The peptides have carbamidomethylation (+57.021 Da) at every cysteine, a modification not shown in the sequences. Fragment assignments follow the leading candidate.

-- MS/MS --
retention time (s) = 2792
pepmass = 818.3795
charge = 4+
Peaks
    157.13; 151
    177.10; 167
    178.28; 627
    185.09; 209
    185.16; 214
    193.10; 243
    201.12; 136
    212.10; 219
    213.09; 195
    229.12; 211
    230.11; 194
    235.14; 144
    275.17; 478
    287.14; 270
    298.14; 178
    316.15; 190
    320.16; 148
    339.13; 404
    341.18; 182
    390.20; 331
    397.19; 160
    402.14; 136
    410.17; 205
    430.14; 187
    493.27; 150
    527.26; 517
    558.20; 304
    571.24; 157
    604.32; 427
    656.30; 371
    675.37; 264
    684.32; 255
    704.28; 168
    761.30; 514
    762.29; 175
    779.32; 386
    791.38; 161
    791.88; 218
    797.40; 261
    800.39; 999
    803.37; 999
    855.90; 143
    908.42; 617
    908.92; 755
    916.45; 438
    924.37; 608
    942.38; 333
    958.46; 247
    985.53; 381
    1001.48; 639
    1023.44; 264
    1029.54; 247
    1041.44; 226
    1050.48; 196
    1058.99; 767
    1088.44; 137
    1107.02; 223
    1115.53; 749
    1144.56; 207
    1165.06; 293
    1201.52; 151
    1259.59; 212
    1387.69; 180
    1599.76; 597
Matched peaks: 275.17 y3; 390.20 y4; 527.26 y5; 656.30 y6; 803.37 y7; 916.45 y8; 1029.54 y9; 1144.56 y10; 1259.59 y11; 1387.69 y12; 1599.76 y14; 800.39 y14^2+; 908.42 y16^2+; 1001.48 y18^2+; 1058.99 y19^2+; 1115.53 y20^2+; 1165.06 y21^2+; 230.11 b2; 287.14 b3; 779.32 b8; 942.38 b9; 1041.44 b10; 201.12 y2-17; 791.38 y14-18^2+; 855.90 y15-18^2+; 1050.48 y19-17^2+; 1107.02 y20-17^2+; 212.10 b2-18; 213.09 b2-17; 430.14 b4-17; 558.20 b6-17; 704.28 b7-18; 761.30 b8-18; 762.29 b8-17; 924.37 b9-18; 1023.44 b10-18; 229.12 internal-LD; 298.14 internal-LDS-18; 316.15 internal-LDS; 320.16 internal-GYV; 341.18 internal-PDK; 571.24 internal-PDKDD; 684.32 internal-PDKDDL; 791.88 y14-18^2+ 13C; 908.92 y16^2+ 13C
Best hit: QTGCAGFGYVLDSVSEPDKDDLLFEHDGAK (confidence 99%)
Modified residues: only the fixed ones; Backbone bonds with an ion: 19 of 29; Source protein: Iron-sulfur cluster assembly protein SufA (sufA, P77667); Taxon: Escherichia coli; Precursor neutral mass: 3269.489 Da; Stretches of unproven order: Q1-T2, C4-G8, S13-V14, S15-E16, P17-D18, G28-K30

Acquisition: The sample derives from Escherichia coli. Experimental condition: run type: fraction series; strain: K12; material: affinity pull-down eluate from cell lysate; genotype: SPA-tagged nusG; treatment: anti-FLAG pull-down, bait NusG; extract: sulfo-SDA crosslinked tryptic peptides, peptide size exclusion fraction; fraction: SEC fraction 06. Digest: trypsin. The mass spectrometer used for acquisition was Orbitrap Fusion Lumos.